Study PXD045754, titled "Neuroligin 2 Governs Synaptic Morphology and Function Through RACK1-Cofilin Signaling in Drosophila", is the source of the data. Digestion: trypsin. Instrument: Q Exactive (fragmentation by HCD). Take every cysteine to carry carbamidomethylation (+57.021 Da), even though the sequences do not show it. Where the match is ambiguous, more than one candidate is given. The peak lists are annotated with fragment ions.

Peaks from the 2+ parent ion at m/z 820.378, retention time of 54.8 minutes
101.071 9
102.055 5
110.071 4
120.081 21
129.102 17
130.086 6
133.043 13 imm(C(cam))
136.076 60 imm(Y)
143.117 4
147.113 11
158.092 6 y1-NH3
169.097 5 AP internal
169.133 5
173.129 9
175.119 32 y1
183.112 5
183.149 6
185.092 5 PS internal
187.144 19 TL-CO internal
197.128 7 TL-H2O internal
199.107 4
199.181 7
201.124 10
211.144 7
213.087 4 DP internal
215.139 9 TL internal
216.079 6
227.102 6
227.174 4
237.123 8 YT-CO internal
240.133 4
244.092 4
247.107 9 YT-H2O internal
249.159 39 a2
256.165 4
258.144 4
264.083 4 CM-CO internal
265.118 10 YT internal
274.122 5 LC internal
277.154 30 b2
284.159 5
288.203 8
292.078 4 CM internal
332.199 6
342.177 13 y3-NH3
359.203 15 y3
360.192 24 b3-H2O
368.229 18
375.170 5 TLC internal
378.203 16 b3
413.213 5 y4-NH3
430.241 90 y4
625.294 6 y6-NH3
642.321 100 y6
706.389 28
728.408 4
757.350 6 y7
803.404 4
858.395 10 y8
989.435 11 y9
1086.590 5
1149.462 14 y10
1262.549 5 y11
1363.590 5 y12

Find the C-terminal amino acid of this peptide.
Arginine, written R.

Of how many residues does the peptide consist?
Number of residues: 14.

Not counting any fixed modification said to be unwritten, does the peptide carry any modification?
No reportable modification.

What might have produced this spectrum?
LYTLCMTDPDAPSR (99%)

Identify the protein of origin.
GH25425p (Dmel\CG6180, Q9VK60), residues 134 to 147.

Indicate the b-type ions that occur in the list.
b2 and b3.